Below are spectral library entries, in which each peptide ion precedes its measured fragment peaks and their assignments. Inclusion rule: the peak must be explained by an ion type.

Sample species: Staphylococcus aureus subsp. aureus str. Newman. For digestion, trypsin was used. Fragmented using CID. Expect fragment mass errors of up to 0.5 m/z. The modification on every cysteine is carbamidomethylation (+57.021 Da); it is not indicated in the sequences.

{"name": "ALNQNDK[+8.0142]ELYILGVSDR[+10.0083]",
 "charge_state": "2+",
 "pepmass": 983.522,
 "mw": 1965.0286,
 "mzs": [387.36, 543.34, 656.49, 751.65, 769.51, 834.73, 891.65, 903.57, 904.52, 921.56, 932.64, 933.54, 948.30, 1017.61, 1034.69, 1045.73, 1046.74, 1174.75, 1175.81, 1180.69, 1197.64, 1292.92, 1293.80, 1310.91, 1311.97, 1406.93, 1423.98, 1425.06, 1426.03, 1522.80, 1540.08, 1580.02, 1782.12],
 "intensities": [156, 652, 862, 80, 702, 105, 999, 107, 111, 294, 756, 99, 180, 83, 168, 798, 125, 775, 110, 128, 131, 102, 104, 976, 104, 144, 176, 129, 153, 60, 238, 140, 240],
 "ion": ["y3", "y5", "y6 or b6", "y7-H2O", "y7", "y14²⁺", "y15²⁺ or b16²⁺", "b8-H2O", "b8-NH3", "b8", "y8", "y8 isotope", "y16²⁺", "b9-NH3", "b9", "y9", "y9 isotope", "y10", "y10 isotope", "b10-NH3", "b10", "y11-H2O or b11-H2O", "b11-NH3", "y11", "y11 isotope", "b12-NH3", "b12", "b12 isotope", "y12", "y13-NH3", "y13", "b14", "y15 or b16"]}
Confidence: 0.99